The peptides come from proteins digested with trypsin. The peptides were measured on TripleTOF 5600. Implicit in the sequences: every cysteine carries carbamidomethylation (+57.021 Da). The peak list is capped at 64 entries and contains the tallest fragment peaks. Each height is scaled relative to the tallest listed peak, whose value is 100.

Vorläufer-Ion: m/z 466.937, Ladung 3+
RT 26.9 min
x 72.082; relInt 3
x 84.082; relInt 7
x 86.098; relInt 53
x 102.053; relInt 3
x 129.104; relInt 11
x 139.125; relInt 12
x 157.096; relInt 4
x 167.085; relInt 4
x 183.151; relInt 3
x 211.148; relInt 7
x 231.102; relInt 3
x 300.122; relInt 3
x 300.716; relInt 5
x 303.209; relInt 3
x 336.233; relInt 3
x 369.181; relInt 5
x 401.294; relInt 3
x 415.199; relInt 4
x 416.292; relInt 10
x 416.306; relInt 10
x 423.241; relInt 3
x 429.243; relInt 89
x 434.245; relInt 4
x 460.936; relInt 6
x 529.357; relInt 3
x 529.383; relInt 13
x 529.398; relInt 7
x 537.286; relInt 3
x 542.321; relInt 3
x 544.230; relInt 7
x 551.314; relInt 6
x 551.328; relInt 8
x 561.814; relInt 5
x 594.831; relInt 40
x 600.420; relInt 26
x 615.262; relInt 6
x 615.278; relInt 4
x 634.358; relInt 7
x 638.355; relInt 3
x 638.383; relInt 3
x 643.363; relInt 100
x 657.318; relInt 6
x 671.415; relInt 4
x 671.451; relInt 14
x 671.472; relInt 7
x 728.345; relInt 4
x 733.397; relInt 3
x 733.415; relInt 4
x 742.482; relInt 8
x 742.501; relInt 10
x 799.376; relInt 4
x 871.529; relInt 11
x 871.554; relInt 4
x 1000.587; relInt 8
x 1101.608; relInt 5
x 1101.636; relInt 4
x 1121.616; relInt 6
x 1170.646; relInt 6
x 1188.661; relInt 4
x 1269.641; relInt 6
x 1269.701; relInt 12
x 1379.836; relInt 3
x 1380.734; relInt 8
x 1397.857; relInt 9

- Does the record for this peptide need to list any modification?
  No, nothing to report.

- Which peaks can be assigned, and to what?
  84.082: imm. K-NH3, 86.098: imm. L/I, 129.104: y1-H2O, 183.151: a2, 211.148: b2, 300.716: y5^2+, 303.209: y2, 336.233: y6^2+, 416.292: y3, 429.243: y12^3+, 460.936: precursor-H2O^3+, 529.383: y4, 542.321: y10-H2O^2+, 544.230: internal PSTEE, 551.314: y10^2+, 594.831: y11^2+, 600.420: y5, 615.262: internal PSTEEA, 634.358: y12-H2O^2+, 643.363: y12^2+, 657.318: b6, 671.451: y6, 728.345: b7, 742.501: y7, 799.376: b8, 871.529: y8, 1000.587: y9, 1101.636: y10, 1170.646: y11-H2O, 1188.661: y11

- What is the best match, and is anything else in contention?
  {"IPSTEEAAALLRK": "99%"}